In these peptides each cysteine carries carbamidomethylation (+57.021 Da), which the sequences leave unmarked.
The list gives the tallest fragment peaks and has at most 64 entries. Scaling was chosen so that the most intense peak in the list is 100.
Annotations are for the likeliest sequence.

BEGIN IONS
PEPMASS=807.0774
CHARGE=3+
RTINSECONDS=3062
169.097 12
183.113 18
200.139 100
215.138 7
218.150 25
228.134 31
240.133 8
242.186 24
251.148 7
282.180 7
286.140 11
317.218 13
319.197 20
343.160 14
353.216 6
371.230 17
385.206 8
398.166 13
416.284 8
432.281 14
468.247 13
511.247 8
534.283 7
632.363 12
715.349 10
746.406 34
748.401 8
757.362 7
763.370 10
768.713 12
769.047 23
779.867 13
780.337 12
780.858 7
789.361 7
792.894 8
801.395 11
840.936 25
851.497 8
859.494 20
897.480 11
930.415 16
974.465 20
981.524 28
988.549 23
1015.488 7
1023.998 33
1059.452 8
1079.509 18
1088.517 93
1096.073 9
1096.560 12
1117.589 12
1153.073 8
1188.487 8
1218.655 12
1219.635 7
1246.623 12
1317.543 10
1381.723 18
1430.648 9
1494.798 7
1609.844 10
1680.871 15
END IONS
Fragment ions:
- y2, 218.150
- y3, 317.218
- y4, 416.284
- y8, 851.497
- y9, 988.549
- y11, 1218.655
- y12, 1381.723
- y13, 1494.798
- y14, 1609.844
- y15, 1680.871
- y15++, 840.936
- y16++, 897.480
- y18++, 981.524
- y20++, 1096.560
- y21++, 1153.073
- b2, 228.134
- b3, 343.160
- a2, 200.139
- parent-NH3+++, 801.395
- internal PAI, 282.180
- internal PAIA, 353.216
- internal PAIAD, 468.247
Ranked matches:
  NIDN[Deamidated]PAIADIYTEHAHQVVVAK | probable
Modified residues: deamidation on N4
Mass error: -3.1 ppm
Explained intensity: 40%
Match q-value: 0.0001
Source protein: WD repeat-containing protein 1 (Wdr1, O88342)
Species: Mus musculus
Stretches of unproven order: P5-A6, T12-E13, A15-V18, A21-K22

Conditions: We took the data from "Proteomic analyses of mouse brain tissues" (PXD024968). Source organism: Mus musculus. Protein cleavage by trypsin. Run on Q Exactive HF, fragmented with HCD.